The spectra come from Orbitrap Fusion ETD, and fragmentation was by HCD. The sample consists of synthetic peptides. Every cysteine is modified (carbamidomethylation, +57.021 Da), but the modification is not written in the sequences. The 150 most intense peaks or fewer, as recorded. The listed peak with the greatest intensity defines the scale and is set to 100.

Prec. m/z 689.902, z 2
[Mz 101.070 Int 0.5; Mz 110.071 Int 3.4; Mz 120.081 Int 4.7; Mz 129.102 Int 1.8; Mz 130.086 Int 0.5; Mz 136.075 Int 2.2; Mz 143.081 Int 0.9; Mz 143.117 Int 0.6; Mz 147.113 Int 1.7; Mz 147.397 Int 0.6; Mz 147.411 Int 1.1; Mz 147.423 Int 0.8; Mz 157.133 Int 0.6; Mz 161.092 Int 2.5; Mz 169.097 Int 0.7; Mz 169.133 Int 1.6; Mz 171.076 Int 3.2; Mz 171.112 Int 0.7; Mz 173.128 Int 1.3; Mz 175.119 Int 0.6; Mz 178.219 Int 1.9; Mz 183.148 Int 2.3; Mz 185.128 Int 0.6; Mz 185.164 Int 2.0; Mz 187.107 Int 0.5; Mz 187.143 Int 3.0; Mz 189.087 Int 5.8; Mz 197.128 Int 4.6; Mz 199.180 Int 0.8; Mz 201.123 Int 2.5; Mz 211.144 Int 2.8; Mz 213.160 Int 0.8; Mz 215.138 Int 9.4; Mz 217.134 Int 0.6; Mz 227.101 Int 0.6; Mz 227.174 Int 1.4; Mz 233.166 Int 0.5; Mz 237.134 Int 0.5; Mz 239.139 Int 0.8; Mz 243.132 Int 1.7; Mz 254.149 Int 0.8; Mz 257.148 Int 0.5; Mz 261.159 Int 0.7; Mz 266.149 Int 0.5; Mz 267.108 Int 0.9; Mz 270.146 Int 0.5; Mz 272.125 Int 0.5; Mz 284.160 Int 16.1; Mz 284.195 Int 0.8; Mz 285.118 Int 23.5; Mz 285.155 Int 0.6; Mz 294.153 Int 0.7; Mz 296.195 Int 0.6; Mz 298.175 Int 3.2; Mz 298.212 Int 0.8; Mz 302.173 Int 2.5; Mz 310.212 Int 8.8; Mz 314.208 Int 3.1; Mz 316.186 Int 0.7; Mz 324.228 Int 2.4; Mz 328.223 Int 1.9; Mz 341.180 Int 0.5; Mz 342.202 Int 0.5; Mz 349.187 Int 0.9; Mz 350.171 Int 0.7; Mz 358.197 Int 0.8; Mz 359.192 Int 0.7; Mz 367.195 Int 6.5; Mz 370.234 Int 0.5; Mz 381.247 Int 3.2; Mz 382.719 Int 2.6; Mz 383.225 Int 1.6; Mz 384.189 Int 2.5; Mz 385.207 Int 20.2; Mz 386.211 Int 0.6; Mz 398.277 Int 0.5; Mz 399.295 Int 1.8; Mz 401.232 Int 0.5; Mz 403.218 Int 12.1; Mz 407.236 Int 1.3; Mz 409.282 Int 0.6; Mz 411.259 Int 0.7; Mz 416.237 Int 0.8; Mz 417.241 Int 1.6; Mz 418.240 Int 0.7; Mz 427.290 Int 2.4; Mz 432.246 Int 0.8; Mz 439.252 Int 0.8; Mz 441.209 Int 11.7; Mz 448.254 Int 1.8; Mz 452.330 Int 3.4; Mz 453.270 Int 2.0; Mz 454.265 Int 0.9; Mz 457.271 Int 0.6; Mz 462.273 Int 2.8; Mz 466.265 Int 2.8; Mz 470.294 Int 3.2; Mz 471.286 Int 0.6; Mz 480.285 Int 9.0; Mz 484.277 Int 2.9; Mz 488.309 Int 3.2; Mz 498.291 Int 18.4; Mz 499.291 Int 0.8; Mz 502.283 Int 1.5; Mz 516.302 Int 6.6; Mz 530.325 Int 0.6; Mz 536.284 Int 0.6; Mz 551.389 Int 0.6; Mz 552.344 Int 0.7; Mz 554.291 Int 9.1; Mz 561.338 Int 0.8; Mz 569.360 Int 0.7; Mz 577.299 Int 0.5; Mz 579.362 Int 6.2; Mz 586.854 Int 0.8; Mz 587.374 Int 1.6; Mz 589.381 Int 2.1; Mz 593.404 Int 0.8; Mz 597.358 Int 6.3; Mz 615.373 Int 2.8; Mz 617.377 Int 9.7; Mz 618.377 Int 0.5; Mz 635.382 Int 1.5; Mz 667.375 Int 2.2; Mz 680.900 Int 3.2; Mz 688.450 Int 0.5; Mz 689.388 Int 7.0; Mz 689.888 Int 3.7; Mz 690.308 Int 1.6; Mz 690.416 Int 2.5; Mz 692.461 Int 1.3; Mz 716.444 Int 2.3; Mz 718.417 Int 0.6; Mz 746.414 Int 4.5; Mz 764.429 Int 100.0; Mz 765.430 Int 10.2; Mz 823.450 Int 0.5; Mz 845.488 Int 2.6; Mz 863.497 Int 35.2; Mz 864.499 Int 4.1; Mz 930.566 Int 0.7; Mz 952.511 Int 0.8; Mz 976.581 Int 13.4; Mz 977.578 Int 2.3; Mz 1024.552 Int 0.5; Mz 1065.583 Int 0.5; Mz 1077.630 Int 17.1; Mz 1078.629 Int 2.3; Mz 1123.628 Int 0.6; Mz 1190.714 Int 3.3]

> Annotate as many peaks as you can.
285.118 -> y2 +HE, 384.189 -> y3 +V, 441.209 -> y4 +G, 554.291 -> y5 +L, 667.375 -> y6 +L, 764.429 -> y7 +P, 382.719 -> y7^2, 863.497 -> y8 +V, 976.581 -> y9 +L, 1077.630 -> y10 +T, 1190.714 -> y11 +L, 189.087 -> b2 +ST, 302.173 -> b3 +L, 403.218 -> b4 +T, 516.302 -> b5 +L, 615.373 -> b6 +V, 267.108 -> y2-H2O, 536.284 -> y5-H2O, 746.414 -> y7-H2O, 845.488 -> y8-H2O, 586.854 -> y11-H2O^2, 171.076 -> b2-H2O, 284.160 -> b3-H2O, 385.207 -> b4-H2O, 498.291 -> b5-H2O, 597.358 -> b6-H2O, 161.092 -> a2, 488.309 -> a5, 587.374 -> a6, 680.900 -> parent-H2O^2, 143.117 -> LG-CO internal, 169.133 -> VP-CO internal, 171.112 -> LG internal, 183.148 -> PL-CO internal, 185.164 -> LV-CO internal, 187.143 -> TL-CO internal, 197.128 -> VP internal, 199.180 -> LL-CO internal, 211.144 -> PL internal, 213.160 -> LV internal, 215.138 -> TL internal, 227.174 -> LL internal, 237.134 -> VH internal, 284.195 -> LLG internal, 294.153 -> GVH internal, 296.195 -> TLV-H2O internal, 298.175 -> TLT-H2O internal, 310.212 -> LVP internal, 314.208 -> TLV internal, 316.186 -> TLT internal, 324.228 -> PLL internal, 328.223 -> LTL internal, 381.247 -> PLLG internal, 407.236 -> LGVH internal, 411.259 -> TLVP internal, 427.290 -> LTLV internal, 617.377 -> PLLGVH internal, 110.071 -> H immonium, 383.225 -> y7^2 M+1, 386.211 -> b4-H2O M+1, 499.291 -> b5-H2O M+1, 618.377 -> PLLGVH internal M+1, 765.430 -> y7 M+1, 864.499 -> y8 M+1, 977.578 -> y9 M+1, 1078.629 -> y10 M+1

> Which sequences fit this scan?
STLTLVPLLGVHE, probability 99%

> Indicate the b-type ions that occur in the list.
b2, b3, b4, b5 and b6.

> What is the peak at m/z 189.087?
m/z 189.087 is assigned as b2, that is, the first 2 residues (ST), charge 1+.

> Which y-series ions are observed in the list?
y2, y3, y4, y5, y6, y7, y8, y9, y10 and y11.

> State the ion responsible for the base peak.
What appears at m/z 764.429 is y7, namely the last 7 residues (PLLGVHE), charge 1+.